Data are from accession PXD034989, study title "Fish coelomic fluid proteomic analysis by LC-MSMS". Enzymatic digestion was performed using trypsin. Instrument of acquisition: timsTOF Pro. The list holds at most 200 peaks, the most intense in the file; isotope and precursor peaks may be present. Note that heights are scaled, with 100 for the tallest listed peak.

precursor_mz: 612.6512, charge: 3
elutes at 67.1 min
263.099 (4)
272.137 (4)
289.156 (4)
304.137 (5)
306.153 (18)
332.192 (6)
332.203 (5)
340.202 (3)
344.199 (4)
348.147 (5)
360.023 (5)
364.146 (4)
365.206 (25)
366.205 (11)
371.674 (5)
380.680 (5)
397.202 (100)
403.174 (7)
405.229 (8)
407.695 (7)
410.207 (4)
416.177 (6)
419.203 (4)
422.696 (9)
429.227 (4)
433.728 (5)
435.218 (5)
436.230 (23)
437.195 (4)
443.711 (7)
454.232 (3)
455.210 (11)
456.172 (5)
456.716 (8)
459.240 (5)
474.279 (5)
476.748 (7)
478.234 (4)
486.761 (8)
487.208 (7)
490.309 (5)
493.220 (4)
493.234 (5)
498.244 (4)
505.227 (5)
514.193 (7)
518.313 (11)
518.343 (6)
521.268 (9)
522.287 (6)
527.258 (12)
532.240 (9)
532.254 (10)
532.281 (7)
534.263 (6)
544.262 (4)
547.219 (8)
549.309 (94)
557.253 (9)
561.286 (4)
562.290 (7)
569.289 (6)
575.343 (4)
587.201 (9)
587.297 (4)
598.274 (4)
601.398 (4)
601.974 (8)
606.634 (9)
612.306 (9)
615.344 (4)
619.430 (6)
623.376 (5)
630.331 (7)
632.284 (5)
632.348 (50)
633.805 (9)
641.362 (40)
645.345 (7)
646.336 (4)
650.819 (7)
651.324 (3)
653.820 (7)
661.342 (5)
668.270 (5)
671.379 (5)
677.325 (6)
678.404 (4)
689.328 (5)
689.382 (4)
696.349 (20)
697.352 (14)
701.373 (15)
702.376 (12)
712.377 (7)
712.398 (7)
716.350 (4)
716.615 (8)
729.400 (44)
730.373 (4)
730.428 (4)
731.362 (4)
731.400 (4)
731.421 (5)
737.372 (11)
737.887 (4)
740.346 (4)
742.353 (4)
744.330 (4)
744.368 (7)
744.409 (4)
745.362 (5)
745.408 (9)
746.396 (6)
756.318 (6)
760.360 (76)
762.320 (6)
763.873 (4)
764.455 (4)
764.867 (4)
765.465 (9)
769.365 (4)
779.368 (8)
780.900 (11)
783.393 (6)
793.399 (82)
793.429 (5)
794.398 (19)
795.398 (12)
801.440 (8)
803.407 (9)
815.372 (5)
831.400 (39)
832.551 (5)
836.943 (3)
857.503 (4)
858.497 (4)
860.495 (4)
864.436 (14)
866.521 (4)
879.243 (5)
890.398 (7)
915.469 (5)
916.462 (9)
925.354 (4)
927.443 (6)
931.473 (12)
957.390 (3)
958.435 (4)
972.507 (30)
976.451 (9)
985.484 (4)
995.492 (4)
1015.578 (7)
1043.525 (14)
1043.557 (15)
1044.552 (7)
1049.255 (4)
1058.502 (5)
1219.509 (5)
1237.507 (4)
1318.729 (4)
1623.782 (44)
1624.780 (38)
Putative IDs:
- VIPHAPELDAPM[Oxidation]IFNR, probability 90%
Mods: oxidation on M12 | Chemical formula: C83H130N22O23S | Theoretical neutral mass: 1834.9400 Da | Mass error: -4.5 ppm | Bond coverage: 11 of 15 | Protein: Complement C1q subcomponent subunit B-like (c1qb, A0A8D0AH35) | Protein positions: 115-130 | Precursor neutral mass: 1834.932 Da | Order not fixed by the main ion series: V1-I2, H4-A5, P6-E7, N15-R16
What each peak is: y(2) 289.16; y(3) 436.23; y(4) 549.31; y(5) 696.35; y(6) 793.40; y(6) 2+ 397.20; y(7) 864.44; y(13) 2+ 763.87; y(14) 1623.78; b(5) 518.31; b(7) 744.41; b(8) 857.50; b(9) 972.51; b(9) 2+ 486.76; b(10) 1043.56; b(10) 2+ 522.29; y(2)-NH3 272.14; y(3)-NH3 419.20; y(4)-NH3 532.28; y(5)-CH4SO 632.35; y(6)-CH4SO 729.40; y(6)-CH4SO 2+ 365.21; y(8)-CH4SO 915.47; y(11)-H2O 2+ 650.82; y(14)-H2O 2+ 803.41; a(5) 490.31; int PHA 306.15; int PELD 455.21; int PHAPE 532.25; y(11)-H2O 2+ M+1 651.32; y(5) M+1 697.35; y(6) M+1 794.40; y(6) M+2 795.40; b(10) M+1 1044.55; y(14) M+1 1624.78